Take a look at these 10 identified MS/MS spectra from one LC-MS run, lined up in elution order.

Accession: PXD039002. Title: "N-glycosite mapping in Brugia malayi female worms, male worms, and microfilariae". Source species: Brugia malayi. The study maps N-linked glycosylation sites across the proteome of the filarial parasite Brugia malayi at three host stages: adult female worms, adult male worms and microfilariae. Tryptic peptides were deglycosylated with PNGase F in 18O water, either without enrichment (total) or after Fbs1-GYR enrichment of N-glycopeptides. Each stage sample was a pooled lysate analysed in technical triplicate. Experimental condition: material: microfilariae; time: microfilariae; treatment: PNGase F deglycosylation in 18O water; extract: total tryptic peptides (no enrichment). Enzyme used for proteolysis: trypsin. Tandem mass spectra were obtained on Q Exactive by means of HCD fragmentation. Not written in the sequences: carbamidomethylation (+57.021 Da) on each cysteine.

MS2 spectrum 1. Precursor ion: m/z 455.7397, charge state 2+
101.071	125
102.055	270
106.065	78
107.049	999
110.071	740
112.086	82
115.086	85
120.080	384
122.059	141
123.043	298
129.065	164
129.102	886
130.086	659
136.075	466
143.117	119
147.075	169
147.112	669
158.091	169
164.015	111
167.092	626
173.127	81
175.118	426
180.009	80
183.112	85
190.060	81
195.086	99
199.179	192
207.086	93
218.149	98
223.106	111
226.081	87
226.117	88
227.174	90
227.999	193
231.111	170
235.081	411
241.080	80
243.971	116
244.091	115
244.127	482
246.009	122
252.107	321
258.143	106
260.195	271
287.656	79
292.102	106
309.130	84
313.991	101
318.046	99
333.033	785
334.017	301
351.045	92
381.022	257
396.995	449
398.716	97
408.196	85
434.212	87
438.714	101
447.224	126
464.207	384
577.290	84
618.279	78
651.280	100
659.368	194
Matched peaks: 147.112 is y1, 260.195 is y2, 659.368 is y6, 398.716 is y7²⁺, 252.107 is b2, 309.130 is b3, 408.196 is b4, 651.280 is b6, 129.102 is y1-H2O, 130.086 is y1-NH3, 235.081 is b2-NH3, 292.102 is b3-NH3, 447.224 is parent-NH3²⁺, 102.055 is imm. E, 110.071 is imm. H
ID: NHGVNELK
Assignment confidence: 0.99
Lower-ranked matches: none close
Neutral mass: 909.465 Da | Order taken from the database: N5-E6

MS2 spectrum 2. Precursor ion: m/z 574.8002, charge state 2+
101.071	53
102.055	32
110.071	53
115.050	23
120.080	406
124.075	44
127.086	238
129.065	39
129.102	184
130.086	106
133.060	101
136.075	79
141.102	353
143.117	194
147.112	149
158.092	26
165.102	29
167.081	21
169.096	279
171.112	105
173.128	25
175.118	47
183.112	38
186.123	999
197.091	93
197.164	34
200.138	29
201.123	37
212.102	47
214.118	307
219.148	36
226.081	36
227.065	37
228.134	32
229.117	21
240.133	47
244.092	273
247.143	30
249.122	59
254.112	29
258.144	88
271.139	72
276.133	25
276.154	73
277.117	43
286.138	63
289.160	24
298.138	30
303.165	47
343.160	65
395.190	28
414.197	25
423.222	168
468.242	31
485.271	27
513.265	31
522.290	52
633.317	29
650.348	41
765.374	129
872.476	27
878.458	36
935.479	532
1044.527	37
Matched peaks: 147.112 is y1, 276.154 is y2, 423.222 is y3, 522.290 is y4, 650.348 is y5, 765.374 is y6, 878.458 is y7, 935.479 is y8, 468.242 is y8²⁺, 214.118 is b2, 271.139 is b3, 129.102 is y1-H2O, 130.086 is y1-NH3, 258.144 is y2-H2O, 633.317 is y5-NH3, 197.091 is b2-NH3, 254.112 is b3-NH3, 186.123 is a2, 143.117 is internal GI-CO, 171.112 is internal GI, 200.138 is internal QV-CO, 201.123 is internal ID-CO, 219.148 is internal VF-CO, 228.134 is internal QV, 229.117 is internal ID, 244.092 is internal DQ, 247.143 is internal VF, 249.122 is internal FE-CO, 277.117 is internal FE, 286.138 is internal GID, 343.160 is internal DQV, 414.197 is internal GIDQ, 101.071 is imm. Q, 102.055 is imm. E, 120.080 is imm. F
ID: NVGIDQVFEK
Assignment confidence: 0.99
Lower-ranked matches: none close
Neutral mass: 1147.586 Da | Order taken from the database: N1-V2

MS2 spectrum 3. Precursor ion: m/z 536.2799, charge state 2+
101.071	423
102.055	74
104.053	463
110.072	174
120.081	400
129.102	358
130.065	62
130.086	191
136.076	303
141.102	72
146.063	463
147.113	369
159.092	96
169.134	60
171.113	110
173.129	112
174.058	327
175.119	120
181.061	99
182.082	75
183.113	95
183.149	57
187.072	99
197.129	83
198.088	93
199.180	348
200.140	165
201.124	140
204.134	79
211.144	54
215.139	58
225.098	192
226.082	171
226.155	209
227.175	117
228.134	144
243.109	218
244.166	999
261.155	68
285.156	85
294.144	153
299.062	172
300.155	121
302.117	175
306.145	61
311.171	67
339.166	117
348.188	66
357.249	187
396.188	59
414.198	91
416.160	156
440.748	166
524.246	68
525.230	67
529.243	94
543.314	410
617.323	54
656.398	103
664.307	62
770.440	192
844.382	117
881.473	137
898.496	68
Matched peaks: 147.113 is y1, 244.166 is y2, 357.249 is y3, 543.314 is y5, 656.398 is y6, 770.440 is y7, 898.496 is y8, 174.058 is b1, 302.117 is b2, 416.160 is b3, 529.243 is b4, 129.102 is y1-H2O, 130.086 is y1-NH3, 226.155 is y2-H2O, 881.473 is y8-NH3, 440.748 is y8-H2O²⁺, 146.063 is a1, 171.113 is internal LG, 183.149 is internal LP-CO, 187.072 is internal GE, 200.140 is internal NL-CO, 211.144 is internal LP, 228.134 is internal NL, 243.109 is internal QN, 285.156 is internal NLG, 300.155 is internal LGE, 414.198 is internal NLGE, 101.071 is imm. Q, 102.055 is imm. E, 104.053 is imm. M
ID: [+42.0106]-MQNLGELPK
Assignment confidence: 0.99
Lower-ranked matches: none close
Neutral mass: 1070.545 Da | Order taken from the database: G5-E6

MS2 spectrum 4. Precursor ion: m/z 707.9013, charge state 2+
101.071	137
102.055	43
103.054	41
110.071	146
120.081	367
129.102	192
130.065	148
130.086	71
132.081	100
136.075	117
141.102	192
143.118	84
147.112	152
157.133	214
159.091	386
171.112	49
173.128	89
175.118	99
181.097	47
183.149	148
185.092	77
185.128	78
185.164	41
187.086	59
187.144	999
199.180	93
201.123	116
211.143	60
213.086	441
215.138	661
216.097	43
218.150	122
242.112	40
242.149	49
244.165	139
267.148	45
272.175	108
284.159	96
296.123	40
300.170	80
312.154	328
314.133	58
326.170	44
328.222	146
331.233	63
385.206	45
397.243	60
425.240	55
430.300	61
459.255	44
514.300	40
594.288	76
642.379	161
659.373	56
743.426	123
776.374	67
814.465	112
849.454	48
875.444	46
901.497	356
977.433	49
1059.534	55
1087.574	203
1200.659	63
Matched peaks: 147.112 is y1, 218.150 is y2, 331.233 is y3, 430.300 is y4, 642.379 is y6, 743.426 is y7, 814.465 is y8, 901.497 is y9, 1087.574 is y10, 1200.659 is y11, 215.138 is b2, 328.222 is b3, 514.300 is b4, 129.102 is y1-H2O, 130.086 is y1-NH3, 201.123 is y2-NH3, 187.144 is a2, 157.133 is internal IA-CO, 185.092 is internal PD-CO, 185.128 is internal IA, 213.086 is internal PD, 272.175 is internal LW-CO, 296.123 is internal TPD-H2O, 300.170 is internal LW, 312.154 is internal PDV, 314.133 is internal TPD, 425.240 is internal PDVI, 159.091 is imm. W
ID: TLLWSATPDVIAK
Assignment confidence: 0.99
Lower-ranked matches: none close
Neutral mass: 1413.788 Da | Order taken from the database: T1-L2, P8-D9

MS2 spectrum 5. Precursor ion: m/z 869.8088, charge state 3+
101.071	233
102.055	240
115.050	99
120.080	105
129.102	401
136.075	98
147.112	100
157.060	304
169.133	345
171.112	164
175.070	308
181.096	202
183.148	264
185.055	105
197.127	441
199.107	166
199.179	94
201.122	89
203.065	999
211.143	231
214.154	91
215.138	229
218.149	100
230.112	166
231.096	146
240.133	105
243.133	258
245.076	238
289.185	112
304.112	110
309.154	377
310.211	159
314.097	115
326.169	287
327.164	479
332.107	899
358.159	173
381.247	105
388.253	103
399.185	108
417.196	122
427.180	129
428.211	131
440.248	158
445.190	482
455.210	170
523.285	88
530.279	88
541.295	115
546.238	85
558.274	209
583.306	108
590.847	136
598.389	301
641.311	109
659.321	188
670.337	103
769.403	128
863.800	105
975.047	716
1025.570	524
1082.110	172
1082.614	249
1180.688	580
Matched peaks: 147.112 is y1, 218.149 is y2, 289.185 is y3, 388.253 is y4, 598.389 is y6, 1180.688 is y11, 590.847 is y11²⁺, 975.047 is y18²⁺, 1025.570 is y19²⁺, 1082.110 is y20²⁺, 203.065 is b2, 332.107 is b3, 445.190 is b4, 558.274 is b5, 659.321 is b6, 129.102 is y1-H2O, 201.122 is y2-NH3, 185.055 is b2-H2O, 314.097 is b3-H2O, 427.180 is b4-H2O, 641.311 is b6-H2O, 175.070 is a2, 304.112 is a3, 417.196 is a4, 530.279 is a5, 863.800 is parent-H2O³⁺, 169.133 is internal VP-CO, 171.112 is internal VA, 181.096 is internal TP-H2O, 183.148 is internal PI-CO, 197.127 is internal VP, 199.107 is internal TP, 211.143 is internal PI, 215.138 is internal LT, 230.112 is internal TQ, 231.096 is internal TE, 243.133 is internal EL, 245.076 is internal DE, 309.154 is internal PTQ-H2O, 310.211 is internal PIV, 326.169 is internal EVP, 327.164 is internal PTQ, 358.159 is internal DEL, 381.247 is internal PIVA, 428.211 is internal TPTQ, 440.248 is internal PTQI, 455.210 is internal PVEE, 541.295 is internal PTQIT, 583.306 is internal PVEEK, 670.337 is internal PTQITE, 101.071 is imm. Q, 102.055 is imm. E, 1082.614 is y20²⁺ isotope
ID: SDELLTPTQITEVPVEEKPIVAAK
Assignment confidence: 0.90
Lower-ranked matches: none close
Neutral mass: 2606.405 Da | Order taken from the database: S1-D2, P7-V13, P14-K18, P19-I20

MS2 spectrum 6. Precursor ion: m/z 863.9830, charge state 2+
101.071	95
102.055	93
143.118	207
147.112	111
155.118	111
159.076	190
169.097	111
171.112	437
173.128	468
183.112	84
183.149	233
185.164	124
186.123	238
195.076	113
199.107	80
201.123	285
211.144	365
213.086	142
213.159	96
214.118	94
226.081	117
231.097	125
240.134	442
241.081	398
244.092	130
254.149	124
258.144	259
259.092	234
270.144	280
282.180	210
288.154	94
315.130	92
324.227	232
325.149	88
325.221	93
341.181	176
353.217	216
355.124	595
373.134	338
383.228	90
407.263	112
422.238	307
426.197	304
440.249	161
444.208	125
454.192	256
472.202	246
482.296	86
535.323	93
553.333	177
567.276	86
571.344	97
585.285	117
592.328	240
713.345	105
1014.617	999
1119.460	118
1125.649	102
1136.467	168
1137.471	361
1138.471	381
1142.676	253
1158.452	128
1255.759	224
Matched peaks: 147.112 is y1, 592.328 is y6, 1014.617 is y10, 1142.676 is y11, 1255.759 is y12, 259.092 is b2, 373.134 is b3, 472.202 is b4, 585.285 is b5, 713.345 is b6, 1125.649 is y11-NH3, 241.081 is b2-H2O, 355.124 is b3-H2O, 454.192 is b4-H2O, 567.276 is b5-H2O, 102.055 is a1, 231.097 is a2, 444.208 is a4, 324.227 is internal PLL, 101.071 is imm. Q
ID: EENVLQPLLVSSSAIK
Assignment confidence: 0.90
Lower-ranked matches: none close
Neutral mass: 1725.951 Da | Order taken from the database: P7-V10, S11-I15

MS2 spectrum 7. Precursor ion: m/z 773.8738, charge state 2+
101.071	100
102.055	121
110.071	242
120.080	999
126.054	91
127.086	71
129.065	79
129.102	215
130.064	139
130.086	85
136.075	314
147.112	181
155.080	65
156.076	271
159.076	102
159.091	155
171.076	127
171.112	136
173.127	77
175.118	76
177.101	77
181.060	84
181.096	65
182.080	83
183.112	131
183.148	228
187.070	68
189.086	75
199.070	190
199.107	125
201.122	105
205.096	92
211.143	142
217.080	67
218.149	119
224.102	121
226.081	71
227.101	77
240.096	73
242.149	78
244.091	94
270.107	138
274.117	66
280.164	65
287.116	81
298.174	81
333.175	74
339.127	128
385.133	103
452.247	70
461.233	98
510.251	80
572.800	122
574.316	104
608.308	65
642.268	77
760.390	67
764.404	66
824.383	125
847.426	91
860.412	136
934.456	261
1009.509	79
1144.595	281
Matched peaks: 147.112 is y1, 510.251 is y4, 1009.509 is y9, 205.096 is b2, 129.102 is y1-H2O, 130.086 is y1-NH3, 177.101 is a2, 244.091 is internal ADG, 102.055 is imm. E, 120.080 is imm. F, 136.075 is imm. Y
ID: FGFADGTVELYAEK
Assignment confidence: 0.90
Lower-ranked matches: none close
Neutral mass: 1545.733 Da | Order taken from the database: F1-G2, F3-D5, G6-L10, Y11-E13

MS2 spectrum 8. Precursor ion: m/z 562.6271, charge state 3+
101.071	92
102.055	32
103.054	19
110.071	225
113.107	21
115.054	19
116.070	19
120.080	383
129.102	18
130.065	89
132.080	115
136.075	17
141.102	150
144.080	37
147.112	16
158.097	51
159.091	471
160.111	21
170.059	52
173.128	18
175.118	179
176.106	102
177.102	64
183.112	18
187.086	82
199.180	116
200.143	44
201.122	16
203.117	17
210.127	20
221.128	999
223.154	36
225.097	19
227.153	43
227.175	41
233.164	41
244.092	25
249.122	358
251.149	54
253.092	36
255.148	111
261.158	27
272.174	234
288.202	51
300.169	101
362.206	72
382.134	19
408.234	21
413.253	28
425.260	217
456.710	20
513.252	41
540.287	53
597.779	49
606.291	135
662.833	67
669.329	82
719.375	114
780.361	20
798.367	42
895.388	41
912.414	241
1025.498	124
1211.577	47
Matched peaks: 175.118 is y1, 288.202 is y2, 425.260 is y3, 540.287 is y4, 669.329 is y5, 798.367 is y6, 912.414 is y7, 456.710 is y7²⁺, 1025.498 is y8, 513.252 is y8²⁺, 1211.577 is y9, 606.291 is y9²⁺, 662.833 is y10²⁺, 719.375 is y11²⁺, 249.122 is b2, 362.206 is b3, 408.234 is y3-NH3, 780.361 is y6-H2O, 895.388 is y7-NH3, 597.779 is y9-NH3²⁺, 221.128 is a2, 199.180 is internal LI-CO, 223.154 is internal HL-CO, 225.097 is internal DH-CO, 227.175 is internal LI, 233.164 is internal FL-CO, 244.092 is internal NE, 251.149 is internal HL, 253.092 is internal DH, 261.158 is internal FL, 272.174 is internal IW-CO, 300.169 is internal IW, 382.134 is internal EDH, 413.253 is internal LIW, 102.055 is imm. E, 110.071 is imm. H, 120.080 is imm. F, 159.091 is imm. W
ID: TFLIWINEEDHLR
Assignment confidence: 0.99
Lower-ranked matches: none close
Neutral mass: 1684.859 Da | Order taken from the database: T1-F2

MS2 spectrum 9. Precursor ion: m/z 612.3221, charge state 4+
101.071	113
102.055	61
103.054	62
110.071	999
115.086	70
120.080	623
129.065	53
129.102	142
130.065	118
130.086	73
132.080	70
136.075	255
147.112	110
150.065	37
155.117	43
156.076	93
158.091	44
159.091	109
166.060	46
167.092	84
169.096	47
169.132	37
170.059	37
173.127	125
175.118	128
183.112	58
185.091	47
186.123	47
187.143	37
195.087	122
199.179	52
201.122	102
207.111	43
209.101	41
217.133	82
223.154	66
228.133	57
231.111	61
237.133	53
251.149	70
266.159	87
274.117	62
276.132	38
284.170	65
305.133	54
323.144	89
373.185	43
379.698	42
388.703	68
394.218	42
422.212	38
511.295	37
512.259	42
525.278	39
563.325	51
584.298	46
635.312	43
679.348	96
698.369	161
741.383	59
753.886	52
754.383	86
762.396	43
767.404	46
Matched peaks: 147.112 is y1, 284.170 is y2, 511.295 is y5, 741.383 is y7, 698.369 is y13²⁺, 762.396 is y14²⁺, 323.144 is b3, 422.212 is b4, 679.348 is b7, 388.703 is b8²⁺, 129.102 is y1-H2O, 130.086 is y1-NH3, 266.159 is y2-H2O, 394.218 is y4-H2O, 753.886 is y14-NH3²⁺, 305.133 is b3-H2O, 379.698 is b8-H2O²⁺, 158.091 is a2, 129.065 is internal GA, 167.092 is internal GH-CO, 173.127 is internal TV-CO, 183.112 is internal TV-H2O, 185.091 is internal SP, 195.087 is internal GH, 201.122 is internal TV, 209.101 is internal AH, 223.154 is internal HI-CO, 228.133 is internal VGA, 237.133 is internal HV, 251.149 is internal HI, 276.132 is internal FQ, 373.185 is internal PFQ, 101.071 is imm. Q, 102.055 is imm. E, 110.071 is imm. H, 120.080 is imm. F, 754.383 is y14-NH3²⁺ isotope
ID: GQHVLGSPFQFTVGHITEVGAHK
Assignment confidence: 0.90
Lower-ranked matches: none close
Neutral mass: 2445.259 Da | Order taken from the database: G1-H3, L5-S7, F11-I16, T17-E18, V19-A21

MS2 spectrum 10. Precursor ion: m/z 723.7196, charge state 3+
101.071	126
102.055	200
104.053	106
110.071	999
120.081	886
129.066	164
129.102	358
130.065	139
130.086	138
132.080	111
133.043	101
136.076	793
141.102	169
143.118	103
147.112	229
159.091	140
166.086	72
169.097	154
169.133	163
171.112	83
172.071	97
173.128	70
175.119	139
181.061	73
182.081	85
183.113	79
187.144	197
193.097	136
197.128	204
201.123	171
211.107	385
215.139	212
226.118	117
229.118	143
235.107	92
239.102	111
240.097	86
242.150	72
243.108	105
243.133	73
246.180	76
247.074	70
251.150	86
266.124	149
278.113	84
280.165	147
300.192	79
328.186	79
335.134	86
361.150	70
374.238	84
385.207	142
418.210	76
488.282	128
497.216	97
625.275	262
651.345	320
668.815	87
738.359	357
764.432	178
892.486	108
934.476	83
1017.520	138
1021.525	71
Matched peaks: 147.112 is y1, 246.180 is y2, 374.238 is y4, 488.282 is y5, 651.345 is y6, 764.432 is y7, 892.486 is y8, 1021.525 is y9, 247.074 is b2, 497.216 is b4, 625.275 is b5, 738.359 is b6, 418.210 is b7²⁺, 934.476 is b8, 129.102 is y1-H2O, 130.086 is y1-NH3, 300.192 is y3-NH3, 1017.520 is b9-H2O, 129.066 is internal GA, 143.118 is internal AV-CO, 169.133 is internal PV-CO, 171.112 is internal AV, 172.071 is internal NG, 173.128 is internal VT-CO, 183.113 is internal VT-H2O, 187.144 is internal TL-CO, 197.128 is internal PV, 201.123 is internal VT, 215.139 is internal TL, 242.150 is internal QL, 243.108 is internal NGA, 243.133 is internal LE, 251.150 is internal IH, 266.124 is internal HQ, 278.113 is internal YN, 335.134 is internal YNG, 101.071 is imm. Q, 102.055 is imm. E, 104.053 is imm. M, 110.071 is imm. H, 136.076 is imm. Y
ID: DMIHQLPVTLEQLYNGAVK
Assignment confidence: 0.99
Lower-ranked matches: none close
Neutral mass: 2168.137 Da | Order taken from the database: D1-M2, I3-H4, T9-L10, G16-A17